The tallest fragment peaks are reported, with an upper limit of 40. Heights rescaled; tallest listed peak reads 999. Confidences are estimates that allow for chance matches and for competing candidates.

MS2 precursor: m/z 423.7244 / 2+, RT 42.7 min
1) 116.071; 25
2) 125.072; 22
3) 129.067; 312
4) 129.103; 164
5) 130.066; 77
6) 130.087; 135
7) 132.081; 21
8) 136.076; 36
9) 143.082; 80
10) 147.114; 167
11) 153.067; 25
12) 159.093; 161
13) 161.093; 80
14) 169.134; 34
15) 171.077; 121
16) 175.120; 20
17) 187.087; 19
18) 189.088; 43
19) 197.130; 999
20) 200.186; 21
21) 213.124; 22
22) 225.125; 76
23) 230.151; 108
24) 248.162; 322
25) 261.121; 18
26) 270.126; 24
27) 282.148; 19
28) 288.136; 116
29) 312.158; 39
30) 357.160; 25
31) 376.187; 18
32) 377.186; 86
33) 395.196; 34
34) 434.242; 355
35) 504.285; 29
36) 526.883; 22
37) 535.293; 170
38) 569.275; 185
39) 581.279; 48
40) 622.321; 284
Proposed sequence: [Gln->pyro-Glu]-QISTWTK [confident]
Elemental formula: C39H59N9O12 | Theoretical neutral mass: 845.4283 Da | Intensity explained: 76% | Bonds covered: 5 of 6 | Order not shown by the fragments: Q1-I2
Assigned peaks: 129.103 (y1-H2O+), 130.087 (y1-NH3+), 147.114 (y1+), 159.093 (immonium W), 161.093 (internal ST-CO), 171.077 (internal ST-H2O), 189.088 (internal ST), 197.130 (a2+), 225.125 (b2+), 230.151 (y2-H2O+), 248.162 (y2+), 270.126 (internal TW-H2O), 288.136 (internal TW), 312.158 (b3+), 395.196 (b4-H2O+), 434.242 (y3+), 535.293 (y4+), 581.279 (b5-H2O+), 622.321 (y5+)

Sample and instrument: Species: Homo sapiens. For digestion, trypsin was used. Frag. method: HCD.